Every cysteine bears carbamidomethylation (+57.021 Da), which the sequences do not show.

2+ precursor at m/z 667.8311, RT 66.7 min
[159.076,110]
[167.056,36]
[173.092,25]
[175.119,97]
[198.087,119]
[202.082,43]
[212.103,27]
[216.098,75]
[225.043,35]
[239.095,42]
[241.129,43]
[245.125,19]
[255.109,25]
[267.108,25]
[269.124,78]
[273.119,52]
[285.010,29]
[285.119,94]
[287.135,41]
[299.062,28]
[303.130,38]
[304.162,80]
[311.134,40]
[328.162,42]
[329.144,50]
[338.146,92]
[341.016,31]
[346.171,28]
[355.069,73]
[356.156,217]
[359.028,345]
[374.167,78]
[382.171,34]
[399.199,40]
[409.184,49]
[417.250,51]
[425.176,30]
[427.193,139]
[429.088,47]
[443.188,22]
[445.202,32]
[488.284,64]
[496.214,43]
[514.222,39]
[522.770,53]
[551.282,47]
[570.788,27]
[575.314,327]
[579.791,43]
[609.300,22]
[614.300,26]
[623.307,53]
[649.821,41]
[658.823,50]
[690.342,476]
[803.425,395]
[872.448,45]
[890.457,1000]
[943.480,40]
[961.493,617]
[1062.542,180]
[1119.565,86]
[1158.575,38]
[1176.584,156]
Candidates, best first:
1) ASGGTASLDSAIER: 0.99
Modifications: none
Formula: C53H91N17O23
Theoretical neutral mass: 1333.6474 Da
Intensity explained: 77%
Source protein: Ferredoxin oxidoreductase gamma subunit (forG1, O67256)
Protein positions: 182-195
Organism: Aquifex aeolicus
Specificity: one end was not made by the enzyme
Stretches of unproven order: A1-S2
Assignments: y8 = 890.457 | y9 = 961.493 | y6 = 690.342 | y7 = 803.425 | y5 = 575.314 | b5-H2O = 356.156 | y10 = 1062.542 | y12 = 1176.584 | b6-H2O = 427.193 | b3-H2O = 198.087 | b2 = 159.076 | y1 = 175.119 | y11 = 1119.565 | y2 = 304.162 | b5 = 374.167 | b3 = 216.098 | y4 = 488.284 | y13-H2O^2+ = 623.307 | y10-H2O^2+ = 522.770 | b4 = 273.119 | y3 = 417.250 | precursor-H2O^2+ = 658.823 | y11-H2O^2+ = 551.282 | y8-H2O = 872.448 | internal-SGG = 202.082 | y12-H2O^2+ = 579.791 | y2-NH3 = 287.135 | y9-H2O = 943.480 | b7-H2O = 514.222 | y12-H2O = 1158.575 | internal-SGGT = 303.130 | b6 = 445.202 | a5 = 346.171 | internal-TA = 173.092 | b4-H2O = 255.109 | a4 = 245.125

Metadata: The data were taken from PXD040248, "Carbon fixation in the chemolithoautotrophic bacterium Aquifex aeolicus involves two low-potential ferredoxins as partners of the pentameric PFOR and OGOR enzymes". Species: Aquifex aeolicus. Shotgun proteomic profiling of the chemolithoautotrophic hyperthermophile Aquifex aeolicus grown on hydrogen, thiosulfate and CO2, to check which carbon fixation enzymes (reverse TCA cycle, putative Wood-Ljungdahl-like pathway) are produced. These two runs are duplicate total-protein extracts prepared with the S-Trap method; there is no experimental contrast. Sample details: strain: VF5; material: cells; medium: SME mineral medium with thiosulfate under H2/CO2; time: late exponential phase; extract: total protein extract (5% SDS), S-Trap digestion. Peptides were produced with trypsin as the protease. The fragmentation method was HCD, and the measurements were made on Q Exactive.